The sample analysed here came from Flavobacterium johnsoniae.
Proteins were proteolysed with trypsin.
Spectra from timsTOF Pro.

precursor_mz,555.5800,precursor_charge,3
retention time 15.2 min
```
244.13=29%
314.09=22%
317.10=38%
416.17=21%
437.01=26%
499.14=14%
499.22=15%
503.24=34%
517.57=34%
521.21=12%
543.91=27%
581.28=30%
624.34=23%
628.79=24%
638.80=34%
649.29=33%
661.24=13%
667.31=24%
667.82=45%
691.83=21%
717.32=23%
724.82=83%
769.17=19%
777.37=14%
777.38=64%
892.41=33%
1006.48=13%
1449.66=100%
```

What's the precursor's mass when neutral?
1663.718 Da = 3 × (m/z − 1.00728).

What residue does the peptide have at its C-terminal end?
R, that is, arginine.

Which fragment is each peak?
[(521.21, "y4"), (777.37, "y6"), (892.41, "y7"), (503.24, "y8^2"), (581.28, "y10^2"), (638.80, "y11^2"), (667.31, "y12^2"), (724.82, "y13^2"), (314.09, "b3-H2O")]

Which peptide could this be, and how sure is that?
DTDGDGVIDKQDAC(+57.02)R, 99%